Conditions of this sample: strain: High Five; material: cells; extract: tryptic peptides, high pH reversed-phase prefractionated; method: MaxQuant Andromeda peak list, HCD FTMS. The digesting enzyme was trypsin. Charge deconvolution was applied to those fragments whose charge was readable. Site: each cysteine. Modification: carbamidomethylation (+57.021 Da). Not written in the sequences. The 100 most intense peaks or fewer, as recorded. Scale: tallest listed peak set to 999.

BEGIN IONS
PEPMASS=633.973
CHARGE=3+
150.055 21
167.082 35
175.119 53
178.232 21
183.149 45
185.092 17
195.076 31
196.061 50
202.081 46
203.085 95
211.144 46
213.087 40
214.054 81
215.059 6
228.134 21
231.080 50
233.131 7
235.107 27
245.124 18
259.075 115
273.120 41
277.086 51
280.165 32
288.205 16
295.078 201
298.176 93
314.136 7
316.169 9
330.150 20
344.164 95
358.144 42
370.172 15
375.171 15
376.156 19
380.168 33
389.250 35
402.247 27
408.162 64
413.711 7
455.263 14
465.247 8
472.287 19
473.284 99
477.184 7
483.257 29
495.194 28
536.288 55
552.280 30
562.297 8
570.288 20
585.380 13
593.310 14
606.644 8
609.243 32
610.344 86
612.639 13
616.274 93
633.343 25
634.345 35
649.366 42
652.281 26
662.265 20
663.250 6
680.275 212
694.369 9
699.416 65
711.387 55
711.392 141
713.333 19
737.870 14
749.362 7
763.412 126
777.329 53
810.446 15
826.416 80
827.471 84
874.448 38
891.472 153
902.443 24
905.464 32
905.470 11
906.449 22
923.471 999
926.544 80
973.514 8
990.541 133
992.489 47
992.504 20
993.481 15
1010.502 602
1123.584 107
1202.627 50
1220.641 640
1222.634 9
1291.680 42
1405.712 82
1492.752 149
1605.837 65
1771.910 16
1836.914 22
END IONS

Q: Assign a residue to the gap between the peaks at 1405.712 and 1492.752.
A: It works out to 87.040, which fits serine (S) (residue mass 87.032).

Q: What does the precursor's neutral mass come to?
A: That works out to 1898.897 Da: (m/z − 1.00728) × 3.

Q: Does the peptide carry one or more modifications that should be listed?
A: Yes. Modification(s): oxidation on M1 and oxidation on M2.

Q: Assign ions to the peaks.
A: 175.119: y1 +R, 402.247: y3 +QV, 473.284: y4 +A, 610.344: y5 +H, 711.392: y6 +T, 826.416: y7 +D, 413.711: y7^2, 923.471: y8 +P, 1010.502: y9 +S, 1123.584: y10 +L, 562.297: y10^2, 1220.641: y11 +P, 1291.680: y12 +A, 1405.712: y14 +GG, 1492.752: y15 +S, 1605.837: y16 +I, 295.078: b2 +M(ox)M(ox), 408.162: b3 +I, 495.194: b4 +S, 609.243: b6 +GG, 680.275: b7 +A, 777.329: b8 +P, 593.310: y5-NH3, 694.369: y6-NH3, 905.464: y8-H2O, 906.449: y8-NH3, 992.489: y9-H2O, 1202.627: y11-H2O, 737.870: y15-H2O^2, 231.080: b2-CH4SO, 344.164: b3-CH4SO, 477.184: b4-H2O, 616.274: b7-CH4SO, 662.265: b7-H2O, 713.333: b8-CH4SO, 380.168: a3, 652.281: a7, 612.639: precursor-CH4SO^3, 167.082: SP-H2O internal, 183.149: PL-CO internal, 185.092: SP internal, 202.081: SGG internal, 211.144: PL internal, 213.087: PD internal, 228.134: QV internal, 273.120: SGGA internal, 280.165: PLS-H2O internal, 298.176: PLS internal, 314.136: PDT internal

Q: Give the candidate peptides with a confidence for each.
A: M(ox)M(ox)ISGGAPLSPDTHAQVR
Probability correct: 0.99